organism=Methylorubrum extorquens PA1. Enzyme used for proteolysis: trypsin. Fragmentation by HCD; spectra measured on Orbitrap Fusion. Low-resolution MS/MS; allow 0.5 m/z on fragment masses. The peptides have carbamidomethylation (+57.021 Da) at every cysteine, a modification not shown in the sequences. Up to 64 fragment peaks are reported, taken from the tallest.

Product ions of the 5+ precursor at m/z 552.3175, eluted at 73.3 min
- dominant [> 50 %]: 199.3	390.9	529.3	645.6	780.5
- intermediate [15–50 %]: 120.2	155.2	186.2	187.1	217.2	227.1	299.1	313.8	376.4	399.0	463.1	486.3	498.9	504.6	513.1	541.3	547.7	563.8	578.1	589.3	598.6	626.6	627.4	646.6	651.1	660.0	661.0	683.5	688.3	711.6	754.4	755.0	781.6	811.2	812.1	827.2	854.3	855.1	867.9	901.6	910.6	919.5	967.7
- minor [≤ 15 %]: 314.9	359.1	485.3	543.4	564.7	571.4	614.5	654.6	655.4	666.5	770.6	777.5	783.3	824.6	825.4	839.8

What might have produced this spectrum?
{"LLGKELGLPESFVGRHPFPGPGLAIR": "very strong"}

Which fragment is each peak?
390.9: y8++ | 780.5: y8+ | 199.3: a2+ | 645.6: y18+++ | 529.3: y5+ | 683.5: y7+ | 711.6: b7+ or b20+++ | 313.8: y6++ | 811.2: y15++ | 688.3: y13++ | 967.7: y18++ | 227.1: b2+ | 919.5: y17++ | 626.6: y6+ | 867.9: b16++ | 541.3: b5+ | 120.2: immonium F | 781.6: y8+ iso1 | 824.6: b8+ | 359.1: y3+

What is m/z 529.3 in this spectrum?
The annotation at m/z 529.3 is y5+, which stands for the last 5 residues (GLAIR), charge 1+.

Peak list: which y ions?
y3, y5, y6, y7, y8, y13, y15, y17 and y18.

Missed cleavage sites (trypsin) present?
2 (after K4 and R15).